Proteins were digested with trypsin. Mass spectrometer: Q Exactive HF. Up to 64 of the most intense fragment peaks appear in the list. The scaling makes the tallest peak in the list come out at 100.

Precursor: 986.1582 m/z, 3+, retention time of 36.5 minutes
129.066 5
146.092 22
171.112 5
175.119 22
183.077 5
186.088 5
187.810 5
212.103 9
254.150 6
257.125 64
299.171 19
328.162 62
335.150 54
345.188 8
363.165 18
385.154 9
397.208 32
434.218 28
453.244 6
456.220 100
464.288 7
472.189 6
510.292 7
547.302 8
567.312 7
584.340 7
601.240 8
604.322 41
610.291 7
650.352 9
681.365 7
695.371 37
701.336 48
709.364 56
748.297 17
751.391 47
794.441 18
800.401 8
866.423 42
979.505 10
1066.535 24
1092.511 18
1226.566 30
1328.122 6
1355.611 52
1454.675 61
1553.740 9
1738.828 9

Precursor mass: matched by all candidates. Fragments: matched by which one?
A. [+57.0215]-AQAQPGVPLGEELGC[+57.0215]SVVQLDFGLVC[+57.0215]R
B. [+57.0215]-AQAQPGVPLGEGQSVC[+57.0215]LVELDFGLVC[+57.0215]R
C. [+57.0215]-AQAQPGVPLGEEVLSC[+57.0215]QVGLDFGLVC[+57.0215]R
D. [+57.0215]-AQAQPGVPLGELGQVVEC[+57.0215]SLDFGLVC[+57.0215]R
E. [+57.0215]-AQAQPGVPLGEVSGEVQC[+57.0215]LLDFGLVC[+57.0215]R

D = [+57.0215]-AQAQPGVPLGELGQVVEC[+57.0215]SLDFGLVC[+57.0215]R. b and y ions matched in the spectrum: 14 for A, 14 for B, 14 for C, 20 for D and 14 for E.

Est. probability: 0.90
What each peak is:
  129.066 b1
  171.112 internal LG
  175.119 y1
  186.088 internal GQ
  254.150 internal PGV
  257.125 b2
  299.171 internal LGQ
  328.162 b3
  335.150 y2
  397.208 internal PLGE
  434.218 y3
  456.220 b4
  464.288 internal PGVPL
  510.292 internal PLGEL
  547.302 y4
  567.312 internal PLGELG
  604.322 y5
  610.291 b6
  681.365 a7
  709.364 b7
  751.391 y6
  866.423 y7
  979.505 y8
  1066.535 y9
  1226.566 y10
  1355.611 y11
  1454.675 y12
  1553.740 y13
  1738.828 y15